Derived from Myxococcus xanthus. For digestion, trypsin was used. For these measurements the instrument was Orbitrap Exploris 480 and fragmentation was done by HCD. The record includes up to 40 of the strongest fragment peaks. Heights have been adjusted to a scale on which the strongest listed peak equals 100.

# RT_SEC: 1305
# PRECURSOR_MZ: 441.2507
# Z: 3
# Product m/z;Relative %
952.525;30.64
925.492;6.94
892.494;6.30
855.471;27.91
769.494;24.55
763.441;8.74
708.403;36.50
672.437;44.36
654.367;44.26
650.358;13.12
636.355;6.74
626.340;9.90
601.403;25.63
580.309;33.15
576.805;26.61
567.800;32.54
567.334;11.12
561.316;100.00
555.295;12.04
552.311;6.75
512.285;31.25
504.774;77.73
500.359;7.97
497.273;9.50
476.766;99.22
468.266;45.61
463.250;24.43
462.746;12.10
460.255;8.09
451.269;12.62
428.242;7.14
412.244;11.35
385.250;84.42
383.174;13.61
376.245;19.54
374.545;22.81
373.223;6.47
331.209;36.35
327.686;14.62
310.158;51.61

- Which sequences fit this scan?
  SLIK[Biotin]SVHVGR [probable]

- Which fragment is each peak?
  331.21 -> y3 | 468.27 -> y4 | 567.33 -> y5 | 654.37 -> y6 | 327.69 -> y6 2+ | 504.77 -> y7 2+ | 561.32 -> y8 2+ | 374.55 -> y8 3+ | 636.36 -> y6-H2O | 552.31 -> y8-H2O 2+ | 555.30 -> IK[Biotin]S internal